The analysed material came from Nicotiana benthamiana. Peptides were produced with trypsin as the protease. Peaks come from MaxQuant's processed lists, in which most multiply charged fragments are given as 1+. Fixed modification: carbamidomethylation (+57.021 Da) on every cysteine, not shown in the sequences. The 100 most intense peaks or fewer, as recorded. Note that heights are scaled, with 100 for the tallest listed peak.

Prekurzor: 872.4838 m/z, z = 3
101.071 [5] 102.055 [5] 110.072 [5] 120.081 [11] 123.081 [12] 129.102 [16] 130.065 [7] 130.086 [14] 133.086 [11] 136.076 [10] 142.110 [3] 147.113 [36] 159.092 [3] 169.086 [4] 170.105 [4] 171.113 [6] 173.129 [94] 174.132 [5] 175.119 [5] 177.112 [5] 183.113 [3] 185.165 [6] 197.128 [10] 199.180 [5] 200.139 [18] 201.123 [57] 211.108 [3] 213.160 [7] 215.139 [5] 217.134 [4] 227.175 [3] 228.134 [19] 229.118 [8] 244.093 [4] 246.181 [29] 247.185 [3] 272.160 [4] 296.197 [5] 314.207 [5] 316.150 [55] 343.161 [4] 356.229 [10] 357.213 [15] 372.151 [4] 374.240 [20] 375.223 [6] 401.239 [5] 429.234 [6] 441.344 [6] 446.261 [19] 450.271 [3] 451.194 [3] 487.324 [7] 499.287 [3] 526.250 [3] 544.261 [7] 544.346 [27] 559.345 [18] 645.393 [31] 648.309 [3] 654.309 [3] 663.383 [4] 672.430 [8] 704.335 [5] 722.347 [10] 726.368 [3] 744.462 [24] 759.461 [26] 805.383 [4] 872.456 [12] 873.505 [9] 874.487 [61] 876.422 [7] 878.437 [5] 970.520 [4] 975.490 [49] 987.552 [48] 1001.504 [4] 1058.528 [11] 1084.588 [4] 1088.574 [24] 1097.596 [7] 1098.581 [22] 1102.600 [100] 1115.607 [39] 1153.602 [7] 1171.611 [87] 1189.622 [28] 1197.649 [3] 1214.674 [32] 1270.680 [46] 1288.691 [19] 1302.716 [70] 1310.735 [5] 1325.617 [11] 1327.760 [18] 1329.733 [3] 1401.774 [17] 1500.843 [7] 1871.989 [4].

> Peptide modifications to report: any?
No, none to report.

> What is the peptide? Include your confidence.
- GLTPHTDPGVLTVLVQNEVTGLQVK (prob. 99%)

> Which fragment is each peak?
101.071 = Imm-Q; 102.055 = Imm-E; 110.072 = Imm-H; 129.102 = y1-H2O; 130.086 = y1-NH3; 147.113 = y1; 171.113 = b2; 173.129 = internal TV-CO; 174.132 = internal TV-CO isotope; 183.113 = internal TV-H2O; 185.165 = internal VL-CO; 197.128 = internal LT-H2O; 200.139 = internal VQ-CO; 201.123 = internal TV; 211.108 = internal EV-H2O; 213.160 = internal VL; 215.139 = internal LT; 228.134 = internal VQ; 229.118 = internal EV; 244.093 = internal NE; 246.181 = y2; 247.185 = y2 isotope; 272.160 = b3; 296.197 = internal VLT-H2O; 314.207 = internal VLT; 343.161 = internal NEV; 356.229 = y3-H2O; 357.213 = y3-NH3; 372.151 = internal QNE; 374.240 = y3; 451.194 = internal PHTD; 487.324 = y4; 544.346 = y5; 645.393 = y6; 704.335 = b7-H2O; 722.347 = b7; 744.462 = y7; 876.422 = b9; 970.520 = y9-NH3; 975.490 = b10; 987.552 = y9; 1088.574 = b11; 1097.596 = y10-H2O; 1098.581 = y10-NH3; 1115.607 = y10; 1171.611 = b12-H2O; 1189.622 = b12; 1197.649 = y11-NH3; 1214.674 = y11; 1270.680 = b13-H2O; 1288.691 = b13; 1310.735 = y12-NH3; 1327.760 = y12; 1401.774 = b14; 1500.843 = b15; 1871.989 = b18

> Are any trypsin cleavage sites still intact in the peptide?
Missed cleavages: none.

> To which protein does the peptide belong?
1-aminocyclopropane-1-carboxylate oxidase homolog 4-like isoform X1 (LOC104226387, A0A1U7WR06, Nicotiana sylvestris), residues 277 to 301; number of other genes with the same peptide: 2.